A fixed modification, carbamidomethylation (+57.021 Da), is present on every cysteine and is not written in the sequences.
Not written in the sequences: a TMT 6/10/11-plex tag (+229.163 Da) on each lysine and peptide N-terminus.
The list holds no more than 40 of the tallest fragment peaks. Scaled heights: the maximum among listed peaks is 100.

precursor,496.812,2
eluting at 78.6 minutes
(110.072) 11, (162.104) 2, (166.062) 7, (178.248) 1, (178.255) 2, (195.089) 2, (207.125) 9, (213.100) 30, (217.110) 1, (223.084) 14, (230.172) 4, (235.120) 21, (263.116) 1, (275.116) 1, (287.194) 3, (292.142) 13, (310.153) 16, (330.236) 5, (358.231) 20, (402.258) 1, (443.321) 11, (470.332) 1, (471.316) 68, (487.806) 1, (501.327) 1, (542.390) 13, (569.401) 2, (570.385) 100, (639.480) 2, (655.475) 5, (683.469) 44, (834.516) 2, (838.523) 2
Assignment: GALVLPHG
Certainty: 0.99
Also possible: -
Elemental formula: C43[13C]4H78N11[15N]O11; Intensity explained: 90%; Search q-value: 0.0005; Organism: Desulfitobacterium hafniense
Assigned peaks: imm H (110.072) | y2-18 (195.089) | int. PH-28 (207.125) | y2 (213.100) | intact tag (230.172) | int. PH (235.120) | b1 (287.194) | y3-18 (292.142) | y3 (310.153) | a2 (330.236) | b2 (358.231) | a3 (443.321) | b3 (471.316) | prec-18(2+) (487.806) | a4 (542.390) | b4 (570.385) | a5 (655.475) | b5 (683.469)

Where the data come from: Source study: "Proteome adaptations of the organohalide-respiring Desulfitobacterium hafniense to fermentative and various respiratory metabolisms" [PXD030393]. Sample organism: Desulfitobacterium hafniense DCB-2. Sample details: strain: DCB-2; material: cells; extract: OFF-Gel peptide fraction; fraction: 10. The protease used was trypsin. Instrument: Orbitrap Fusion Lumos (fragmentation by HCD).